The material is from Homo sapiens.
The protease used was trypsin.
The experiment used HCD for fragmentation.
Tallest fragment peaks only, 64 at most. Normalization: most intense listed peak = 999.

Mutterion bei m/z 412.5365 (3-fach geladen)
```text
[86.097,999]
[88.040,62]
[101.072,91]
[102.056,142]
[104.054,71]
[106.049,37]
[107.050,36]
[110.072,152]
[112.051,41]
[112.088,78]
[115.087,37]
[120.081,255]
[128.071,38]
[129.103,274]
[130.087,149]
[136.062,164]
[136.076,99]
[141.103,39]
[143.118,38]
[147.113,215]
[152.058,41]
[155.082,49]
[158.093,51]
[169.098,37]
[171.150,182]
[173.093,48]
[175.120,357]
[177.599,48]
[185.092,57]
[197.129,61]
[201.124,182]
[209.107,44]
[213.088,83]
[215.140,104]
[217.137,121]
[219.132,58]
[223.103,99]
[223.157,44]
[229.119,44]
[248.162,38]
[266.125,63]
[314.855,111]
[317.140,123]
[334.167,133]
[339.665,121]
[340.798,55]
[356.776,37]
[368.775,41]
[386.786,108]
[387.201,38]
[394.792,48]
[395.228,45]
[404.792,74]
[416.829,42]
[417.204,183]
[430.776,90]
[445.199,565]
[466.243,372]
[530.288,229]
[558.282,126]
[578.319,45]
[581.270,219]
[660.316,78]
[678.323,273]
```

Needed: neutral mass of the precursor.
1234.588 Da. Working: subtract the proton mass 1.00728 from the m/z, then multiply by 3.

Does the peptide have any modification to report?
Yes, the peptide carries carbamidomethylation on C2.

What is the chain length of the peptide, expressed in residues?
The peptide is 10 residues long.

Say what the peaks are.
y1 +R 175.120
y4 +GSF 466.243
y5 +D 581.270
y6 +P 678.323
y6^2 339.665
b2 +RC[+57.0215] 317.140
b3 +Q 445.199
b3^2 223.103
b4 +L 558.282
y1-17 158.093
y6-18 660.316
y7-18^2 387.201
a3 417.204
a4 530.288
internal-PD-28 185.092
internal-PD 213.088
imm(L/I) 86.097
imm(D) 88.040
imm(Q) 101.072
imm(R-17) 112.088
imm(F) 120.081

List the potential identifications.
#1 RC[+57.0215]QLPDGSFR (99%)

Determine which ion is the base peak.
The ion imm(L/I) gives the peak at m/z 86.097; it corresponds to the immonium ion of leucine or isoleucine.

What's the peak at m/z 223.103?
The peak at m/z 223.103 is the ion b3^2, which here means the first 3 residues (RCQ), charge 2+.

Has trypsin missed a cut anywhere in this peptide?
Number missed: 1, directly after R1.

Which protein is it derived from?
U5 small nuclear ribonucleoprotein 200 kDa helicase (SNRNP200, O75643), residues 427 to 436.